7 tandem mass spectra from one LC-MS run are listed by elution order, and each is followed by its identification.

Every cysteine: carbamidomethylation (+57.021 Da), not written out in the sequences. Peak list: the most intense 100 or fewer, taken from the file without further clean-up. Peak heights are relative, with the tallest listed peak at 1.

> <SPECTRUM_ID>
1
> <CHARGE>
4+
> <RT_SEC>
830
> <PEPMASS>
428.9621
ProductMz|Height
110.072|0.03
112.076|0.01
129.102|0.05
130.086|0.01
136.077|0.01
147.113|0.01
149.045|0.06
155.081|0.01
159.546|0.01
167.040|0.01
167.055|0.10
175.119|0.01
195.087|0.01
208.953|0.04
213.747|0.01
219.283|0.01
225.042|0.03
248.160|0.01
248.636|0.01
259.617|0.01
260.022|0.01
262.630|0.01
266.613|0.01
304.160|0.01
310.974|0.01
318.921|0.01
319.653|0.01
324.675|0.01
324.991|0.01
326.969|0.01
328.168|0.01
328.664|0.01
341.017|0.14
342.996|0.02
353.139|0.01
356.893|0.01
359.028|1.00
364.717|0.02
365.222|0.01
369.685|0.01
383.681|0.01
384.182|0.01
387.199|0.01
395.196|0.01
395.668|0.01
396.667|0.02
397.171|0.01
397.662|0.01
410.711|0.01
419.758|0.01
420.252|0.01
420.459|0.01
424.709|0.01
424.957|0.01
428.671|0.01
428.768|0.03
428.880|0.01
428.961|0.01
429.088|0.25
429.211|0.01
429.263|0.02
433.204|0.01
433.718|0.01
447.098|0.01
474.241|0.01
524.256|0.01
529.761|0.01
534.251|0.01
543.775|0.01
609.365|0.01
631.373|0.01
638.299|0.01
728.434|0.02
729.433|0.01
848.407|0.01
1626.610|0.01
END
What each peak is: 110.07 immonium H; 175.12 y1+; 262.63 b4++; 304.16 y2+; 319.65 b5++; 383.68 b6++; 384.18 b6++ M+1; 387.20 b3+; 424.71 y7++; 428.96 precursor++++; 429.21 precursor++++ M+1; 433.20 y3+; 474.24 y8++; 524.26 b4+; 529.76 y9-NH3++; 534.25 y4+; 638.30 b5+; 848.41 y7+
Matches:
1. RTEHNQVGEKTEER: 90%
Protein: Isoform Gamma of Lamina-associated polypeptide 2, isoforms beta/delta/epsilon/gamma (Tmpo, Q61029-4)
Protein positions: 215-228

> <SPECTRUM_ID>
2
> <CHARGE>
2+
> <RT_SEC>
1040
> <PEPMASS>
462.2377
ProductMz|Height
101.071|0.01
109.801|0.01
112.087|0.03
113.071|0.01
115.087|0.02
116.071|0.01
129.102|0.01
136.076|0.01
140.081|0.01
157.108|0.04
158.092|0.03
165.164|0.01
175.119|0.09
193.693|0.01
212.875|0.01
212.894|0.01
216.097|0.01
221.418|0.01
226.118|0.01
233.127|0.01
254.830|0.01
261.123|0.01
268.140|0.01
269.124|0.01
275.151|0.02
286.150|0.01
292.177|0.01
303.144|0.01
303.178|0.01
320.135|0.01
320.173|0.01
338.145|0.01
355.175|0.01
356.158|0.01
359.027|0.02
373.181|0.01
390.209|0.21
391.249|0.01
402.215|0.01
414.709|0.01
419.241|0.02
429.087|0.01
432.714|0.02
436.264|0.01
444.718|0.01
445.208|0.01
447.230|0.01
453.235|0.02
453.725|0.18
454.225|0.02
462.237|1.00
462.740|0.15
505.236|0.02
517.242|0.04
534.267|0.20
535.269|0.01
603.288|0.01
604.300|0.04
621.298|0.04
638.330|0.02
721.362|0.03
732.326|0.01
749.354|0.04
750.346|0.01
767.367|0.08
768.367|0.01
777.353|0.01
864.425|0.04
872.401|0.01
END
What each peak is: 101.07 immonium Q; 112.09 immonium R-NH3; 136.08 immonium Y; 157.11 y1-H2O+; 158.09 y1-NH3+; 175.12 y1+; 216.10 internal SQ; 286.15 y2-NH3+; 292.18 a2+; 303.14 b2-NH3+; 303.18 y2+; 320.17 b2+; 373.18 y3-NH3+; 390.21 y3+; 391.25 a3+; 402.22 b3-NH3+; 419.24 b3+; 453.24 precursor-H2O++; 453.73 precursor-NH3++; 454.23 precursor-NH3++ M+1; 462.24 precursor++; 462.74 precursor++ M+1; 505.24 y4+; 517.24 b4-NH3+; 534.27 b4+; 535.27 b4+ M+1; 603.29 b5-H2O+; 604.30 y5+; 621.30 b5+; 721.36 a6+; 732.33 b6-NH3+; 749.35 b6+; 750.35 y6-NH3+; 767.37 y6+; 768.37 y6+ M+1
Matches:
1. RYVDSQR: 99%
Protein: Flavin-containing monooxygenase 5 (Fmo5, P97872)
Protein positions: 419-425

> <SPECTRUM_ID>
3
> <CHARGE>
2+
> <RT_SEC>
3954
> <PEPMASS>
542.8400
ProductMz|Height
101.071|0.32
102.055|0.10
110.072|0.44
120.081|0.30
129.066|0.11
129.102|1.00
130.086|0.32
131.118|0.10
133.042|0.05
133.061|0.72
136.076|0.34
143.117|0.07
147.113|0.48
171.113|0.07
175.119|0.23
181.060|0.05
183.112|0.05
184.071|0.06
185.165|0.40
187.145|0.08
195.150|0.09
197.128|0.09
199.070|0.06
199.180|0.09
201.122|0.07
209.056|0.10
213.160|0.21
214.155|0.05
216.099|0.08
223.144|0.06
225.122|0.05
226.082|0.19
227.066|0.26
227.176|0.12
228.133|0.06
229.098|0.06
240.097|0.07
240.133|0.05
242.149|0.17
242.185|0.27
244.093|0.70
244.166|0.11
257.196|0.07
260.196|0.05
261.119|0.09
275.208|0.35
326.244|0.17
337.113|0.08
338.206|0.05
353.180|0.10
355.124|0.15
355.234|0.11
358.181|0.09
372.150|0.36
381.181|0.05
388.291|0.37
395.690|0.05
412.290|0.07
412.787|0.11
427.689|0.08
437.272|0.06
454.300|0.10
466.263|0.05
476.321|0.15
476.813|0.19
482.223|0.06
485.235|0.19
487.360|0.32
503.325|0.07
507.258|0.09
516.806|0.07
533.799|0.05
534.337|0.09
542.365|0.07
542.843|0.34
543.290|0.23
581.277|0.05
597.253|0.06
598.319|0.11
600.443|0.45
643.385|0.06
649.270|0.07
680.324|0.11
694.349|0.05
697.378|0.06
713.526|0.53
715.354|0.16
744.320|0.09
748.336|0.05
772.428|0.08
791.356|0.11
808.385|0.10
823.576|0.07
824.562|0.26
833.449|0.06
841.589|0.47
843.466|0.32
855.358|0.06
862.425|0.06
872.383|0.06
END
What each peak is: 101.07 immonium Q; 129.10 y1-H2O+; 130.09 y1-NH3+; 147.11 y1+; 216.10 a2+; 226.08 b2-H2O+; 227.07 b2-NH3+; 244.09 b2+; 257.20 y2-H2O+; 275.21 y2+; 326.24 internal LLV; 355.12 b3-NH3+; 355.23 internal QLL; 372.15 b3+; 388.29 y3+; 412.79 y7-NH3++; 454.30 internal QLLV; 476.81 y8-NH3++; 485.24 b4+; 487.36 y4+; 542.84 precursor++; 598.32 b5+; 600.44 y5+; 713.53 y6+; 824.56 y7-NH3+; 841.59 y7+
Matches:
1. DQQLLVLKK: 99%
Protein: Acyl-CoA:lysophosphatidylglycerol acyltransferase 1 (Lpgat1, Q91YX5)
Protein positions: 157-165

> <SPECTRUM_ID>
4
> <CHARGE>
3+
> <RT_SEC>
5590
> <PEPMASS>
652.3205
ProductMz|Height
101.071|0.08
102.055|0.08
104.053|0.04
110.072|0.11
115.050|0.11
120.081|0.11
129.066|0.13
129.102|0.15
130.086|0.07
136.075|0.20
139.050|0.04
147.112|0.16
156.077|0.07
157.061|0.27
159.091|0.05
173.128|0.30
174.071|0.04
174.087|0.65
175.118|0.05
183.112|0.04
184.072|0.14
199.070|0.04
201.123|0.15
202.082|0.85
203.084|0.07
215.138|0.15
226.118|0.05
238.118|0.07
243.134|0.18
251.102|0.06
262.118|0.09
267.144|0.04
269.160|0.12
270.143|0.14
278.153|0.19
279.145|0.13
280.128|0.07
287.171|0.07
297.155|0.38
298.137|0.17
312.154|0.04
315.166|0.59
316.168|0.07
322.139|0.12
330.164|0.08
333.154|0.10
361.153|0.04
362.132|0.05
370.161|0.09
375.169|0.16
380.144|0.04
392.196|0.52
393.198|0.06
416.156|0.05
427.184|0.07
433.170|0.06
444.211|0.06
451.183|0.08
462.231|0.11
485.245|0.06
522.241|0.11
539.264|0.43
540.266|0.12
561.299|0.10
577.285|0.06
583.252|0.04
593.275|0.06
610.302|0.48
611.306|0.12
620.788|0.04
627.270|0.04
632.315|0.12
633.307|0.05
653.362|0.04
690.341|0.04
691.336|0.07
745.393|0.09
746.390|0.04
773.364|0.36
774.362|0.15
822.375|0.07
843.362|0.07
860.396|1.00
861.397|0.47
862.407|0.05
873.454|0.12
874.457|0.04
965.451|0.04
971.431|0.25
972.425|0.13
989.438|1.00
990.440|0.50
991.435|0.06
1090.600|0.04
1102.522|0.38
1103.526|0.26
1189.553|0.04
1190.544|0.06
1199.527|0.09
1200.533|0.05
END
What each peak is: 101.07 immonium Q; 104.05 immonium M; 120.08 immonium F; 129.10 y1-H2O+; 130.09 y1-NH3+; 147.11 y1+; 485.25 b4+; 632.32 b5+; 691.34 y6+; 745.39 b6+; 746.39 b6+ M+1; 822.38 y7+; 873.45 b7+; 874.46 b7+ M+1
Matches:
1. NRVDFLQLM[+15.9949]MNTQNSK: 90%
Probable co-eluting peptide: HYDVHSLYGWSQTRPTYEAM[+15.9949]QEVTGER, charge 5, m/z 652.10; its peaks: 175.12 y1+; 416.16 b3+; 462.23 y4+; 561.30 y5+; 690.34 y6+

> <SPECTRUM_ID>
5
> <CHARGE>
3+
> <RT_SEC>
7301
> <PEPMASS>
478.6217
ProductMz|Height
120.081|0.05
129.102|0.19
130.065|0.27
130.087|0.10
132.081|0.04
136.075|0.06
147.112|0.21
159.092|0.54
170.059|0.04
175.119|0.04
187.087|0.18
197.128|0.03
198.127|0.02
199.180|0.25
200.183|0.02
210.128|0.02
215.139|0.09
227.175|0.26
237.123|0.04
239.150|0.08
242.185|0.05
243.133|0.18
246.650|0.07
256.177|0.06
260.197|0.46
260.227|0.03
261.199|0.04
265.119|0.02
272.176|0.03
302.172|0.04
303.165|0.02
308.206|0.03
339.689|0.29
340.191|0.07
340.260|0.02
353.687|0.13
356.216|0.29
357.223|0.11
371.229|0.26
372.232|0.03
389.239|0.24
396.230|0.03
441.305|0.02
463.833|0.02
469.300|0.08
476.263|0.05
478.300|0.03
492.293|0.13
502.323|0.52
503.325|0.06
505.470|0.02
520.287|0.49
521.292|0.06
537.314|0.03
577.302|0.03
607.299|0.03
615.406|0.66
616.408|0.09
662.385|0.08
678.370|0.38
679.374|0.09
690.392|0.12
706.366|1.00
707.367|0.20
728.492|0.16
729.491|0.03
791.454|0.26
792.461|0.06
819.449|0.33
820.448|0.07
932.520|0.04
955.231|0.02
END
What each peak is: 120.08 b2-NH3++; 129.10 y1-H2O+; 130.09 y1-NH3+; 136.08 immonium Y; 147.11 y1+; 159.09 immonium W; 199.18 internal II-CO; 200.18 internal II-CO M+1; 215.14 internal IE-CO; 227.18 internal II; 237.12 internal TY-CO; 239.15 b2-NH3+; 242.19 y2-H2O+; 243.13 internal IE; 256.18 b2+; 260.20 y2+; 261.20 y2+ M+1; 265.12 internal TY; 308.21 y5++; 340.26 internal III; 353.69 b5++; 356.22 internal IIE; 357.22 internal IIE M+1; 371.23 y3-H2O+; 372.23 y3-H2O+ M+1; 389.24 y3+; 469.30 internal IIIE; 492.29 a4+; 502.32 y4+; 503.33 y4+ M+1; 520.29 b4+; 521.29 b4+ M+1; 607.30 internal RTYW; 615.41 y5+; 616.41 y5+ M+1; 678.37 a5+; 679.37 a5+ M+1; 706.37 b5+; 707.37 b5+ M+1; 728.49 y6+; 729.49 y6+ M+1; 791.45 a6+; 792.46 a6+ M+1; 819.45 b6+; 820.45 b6+ M+1
Matches:
1. VRTYWIIIELK: 99%
Protein: Epithelial cell adhesion molecule (Epcam, Q99JW5)
Protein positions: 139-149

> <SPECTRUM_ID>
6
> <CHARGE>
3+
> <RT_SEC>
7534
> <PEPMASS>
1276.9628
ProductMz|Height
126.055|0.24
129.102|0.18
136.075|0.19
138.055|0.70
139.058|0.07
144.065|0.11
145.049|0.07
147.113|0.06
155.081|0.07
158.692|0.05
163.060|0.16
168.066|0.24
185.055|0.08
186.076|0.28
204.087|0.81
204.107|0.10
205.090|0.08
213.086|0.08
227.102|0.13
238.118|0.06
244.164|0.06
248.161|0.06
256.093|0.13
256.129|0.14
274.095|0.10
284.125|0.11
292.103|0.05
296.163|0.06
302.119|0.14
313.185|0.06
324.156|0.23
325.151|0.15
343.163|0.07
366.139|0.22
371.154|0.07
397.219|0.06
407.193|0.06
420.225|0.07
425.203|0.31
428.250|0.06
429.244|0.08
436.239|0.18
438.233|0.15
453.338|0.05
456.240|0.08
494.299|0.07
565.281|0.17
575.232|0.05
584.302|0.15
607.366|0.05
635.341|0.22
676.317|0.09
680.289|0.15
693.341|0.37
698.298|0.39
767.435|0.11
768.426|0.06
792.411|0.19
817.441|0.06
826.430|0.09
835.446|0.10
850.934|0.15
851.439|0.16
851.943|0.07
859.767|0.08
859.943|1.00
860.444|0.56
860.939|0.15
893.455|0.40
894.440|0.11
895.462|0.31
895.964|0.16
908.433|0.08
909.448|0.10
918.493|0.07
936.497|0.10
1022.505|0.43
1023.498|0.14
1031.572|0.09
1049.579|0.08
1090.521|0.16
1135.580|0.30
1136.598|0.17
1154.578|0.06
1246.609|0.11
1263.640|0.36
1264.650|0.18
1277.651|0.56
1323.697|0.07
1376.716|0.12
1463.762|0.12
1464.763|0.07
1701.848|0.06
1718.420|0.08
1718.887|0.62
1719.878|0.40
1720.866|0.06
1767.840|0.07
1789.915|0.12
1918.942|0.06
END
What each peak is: 129.10 y1-H2O+; 147.11 y1+; 155.08 internal PG; 185.06 b2-H2O+; 227.10 internal PE; 238.12 internal SAP-H2O; 248.16 y2+; 256.09 b3-H2O+; 256.13 internal SAP; 324.16 internal PPE; 343.16 a4+; 371.15 b4+; 425.20 internal PPET; 436.24 y4+; 565.28 y5+; 584.30 internal PGTSIQ; 635.34 internal PPETPL; 676.32 y6-NH3+; 680.29 b7-H2O+; 693.34 y6+; 698.30 b7+; 792.41 y7+; 850.93 y16-H2O++; 851.44 y16-H2O++ M+1; 851.94 y16-H2O++ M+2; 859.94 y16++; 860.44 y16++ M+1; 860.94 y16++ M+2; 893.46 y8+; 895.46 y17++; 895.96 y17++ M+1; 908.43 b9+; 1022.51 y9+; 1135.58 y10+; 1246.61 y11-NH3+; 1263.64 y11+; 1264.65 y11+ M+1; 1376.72 y12+; 1463.76 y13+; 1464.76 y13+ M+1; 1701.85 y16-NH3+; 1718.89 y16+; 1719.88 y16+ M+1; 1789.92 y17+; 1918.94 y18+
Matches:
1. DSAPPETPLSLTLSQNGTTEAPGTSIQLETVQESTTK: 99%
Protein: Sodium/myo-inositol cotransporter 2 (Slc5a11, Q8K0E3)
Protein positions: 567-603

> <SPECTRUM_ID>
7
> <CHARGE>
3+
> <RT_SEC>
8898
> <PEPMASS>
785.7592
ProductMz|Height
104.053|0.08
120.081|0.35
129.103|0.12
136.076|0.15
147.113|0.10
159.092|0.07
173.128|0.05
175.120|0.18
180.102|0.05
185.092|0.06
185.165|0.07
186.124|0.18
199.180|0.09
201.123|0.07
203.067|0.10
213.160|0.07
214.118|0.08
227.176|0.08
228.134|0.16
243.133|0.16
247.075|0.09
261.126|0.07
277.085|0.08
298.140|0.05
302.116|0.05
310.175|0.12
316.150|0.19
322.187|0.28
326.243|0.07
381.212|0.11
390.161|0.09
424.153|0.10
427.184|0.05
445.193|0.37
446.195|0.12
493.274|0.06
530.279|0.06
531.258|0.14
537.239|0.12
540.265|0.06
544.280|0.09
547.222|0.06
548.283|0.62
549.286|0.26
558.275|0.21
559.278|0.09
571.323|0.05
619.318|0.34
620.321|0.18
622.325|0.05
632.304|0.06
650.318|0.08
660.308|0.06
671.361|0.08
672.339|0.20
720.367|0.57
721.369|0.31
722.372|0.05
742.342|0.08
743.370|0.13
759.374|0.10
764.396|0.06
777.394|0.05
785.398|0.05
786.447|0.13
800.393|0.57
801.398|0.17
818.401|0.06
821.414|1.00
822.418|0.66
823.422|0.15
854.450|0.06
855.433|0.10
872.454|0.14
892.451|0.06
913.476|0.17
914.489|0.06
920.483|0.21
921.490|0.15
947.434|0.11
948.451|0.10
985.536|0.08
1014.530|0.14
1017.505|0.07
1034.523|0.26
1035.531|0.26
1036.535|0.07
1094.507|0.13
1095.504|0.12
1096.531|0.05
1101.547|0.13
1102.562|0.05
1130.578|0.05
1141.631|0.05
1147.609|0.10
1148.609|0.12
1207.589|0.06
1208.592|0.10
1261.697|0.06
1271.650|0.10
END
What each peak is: 104.05 immonium M; 129.10 y1-H2O+; 136.08 immonium Y; 147.11 y1+; 247.08 b2+; 310.18 y2+; 326.24 internal LVL; 381.21 y3+; 544.28 y4+; 547.22 b5+; 632.30 a6+; 660.31 b6+; 672.34 y6+; 742.34 b7-NH3+; 743.37 y7+; 759.37 b7+; 800.39 y8+; 801.40 y8+ M+1; 854.45 b8-H2O+; 855.43 b8-NH3+; 872.45 b8+; 913.48 y9+; 985.54 b9+; 1014.53 y10+; 1101.55 y11+; 1141.63 b11+; 1271.65 y13+
Matches:
1. MDNSVLVLIVGLSTIGAGAYAYK: 99%
Protein: Apoptosis-inducing factor 1, mitochondrial (Aifm1, Q9Z0X1)
Protein positions: 63-85
Probable co-eluting peptide: SDIEILM[+15.9949]EFLLNVTTAPEFR, charge 3, m/z 785.40; its peaks: 175.12 y1+; 203.07 b2+; 316.15 b3+; 322.19 y2+; 445.19 b4+; 548.28 y4+; 558.28 b5+; 619.32 y5+; 671.36 b6+; 720.37 y6+; 818.40 b7+; 821.41 y7+; 920.48 y8+; 947.43 b8+; 1034.52 y9+; 1094.51 b9+; 1147.61 y10+; 1207.59 b10+

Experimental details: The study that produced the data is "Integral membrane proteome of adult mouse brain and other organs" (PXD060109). The sample derives from Mus musculus. Sample details: genotype: wild type; material: intestine; extract: integral membrane fraction (carbonate-extracted); time: adult. Digestion of the proteins employed trypsin.